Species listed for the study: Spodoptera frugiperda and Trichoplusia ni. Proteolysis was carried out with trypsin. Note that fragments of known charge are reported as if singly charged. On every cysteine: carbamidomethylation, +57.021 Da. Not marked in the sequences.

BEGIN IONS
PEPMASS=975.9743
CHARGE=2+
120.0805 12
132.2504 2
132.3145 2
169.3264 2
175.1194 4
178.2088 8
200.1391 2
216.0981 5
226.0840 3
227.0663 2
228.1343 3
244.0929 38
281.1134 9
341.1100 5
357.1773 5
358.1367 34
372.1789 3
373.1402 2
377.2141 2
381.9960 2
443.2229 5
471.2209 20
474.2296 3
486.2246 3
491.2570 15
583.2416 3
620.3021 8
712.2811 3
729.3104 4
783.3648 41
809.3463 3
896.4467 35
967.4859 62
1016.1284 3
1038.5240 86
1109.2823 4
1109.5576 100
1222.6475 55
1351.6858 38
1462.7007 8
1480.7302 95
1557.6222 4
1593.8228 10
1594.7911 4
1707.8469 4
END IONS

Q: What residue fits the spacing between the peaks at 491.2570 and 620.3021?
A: The gap is 129.0451, which matches glutamate (E), residue mass 129.0426.

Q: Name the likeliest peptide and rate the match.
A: NENIEELAAAIYENTTR
Estimated confidence: very strong

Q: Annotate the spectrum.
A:
ion	m/z
y1	175.1194
y3	377.2141
y4	491.2570
y5	620.3021
y6	783.3648
y7	896.4467
y8	967.4859
y9	1038.5240
y10	1109.5576
y11	1222.6475
y12	1351.6858
y13	1480.7302
y14	1593.8228
y15	1707.8469
b2	244.0929
b3	358.1367
b4	471.2209
b6	729.3104
y4-NH3	474.2296
b2-H2O	226.0840
b2-NH3	227.0663
b3-NH3	341.1100
b5-NH3	583.2416
b6-NH3	712.2811
a2	216.0981
a4	443.2229
int NI-CO	200.1391
int NI	228.1343
int ENI	357.1773
int IEE	372.1789

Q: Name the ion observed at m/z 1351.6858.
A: m/z 1351.6858 is due to y12, that is, the last 12 residues (ELAAAIYENTTR), charge 1+.

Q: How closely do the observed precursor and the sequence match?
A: The calculated m/z comes out at 975.9738, for an error of +0.5 ppm.

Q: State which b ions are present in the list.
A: b2, b3, b4 and b6.

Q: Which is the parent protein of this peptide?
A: Deoxyribonuclease TATDN1 (LOC113502851, A0A7E5WI65, Trichoplusia ni), residues 282 to 298.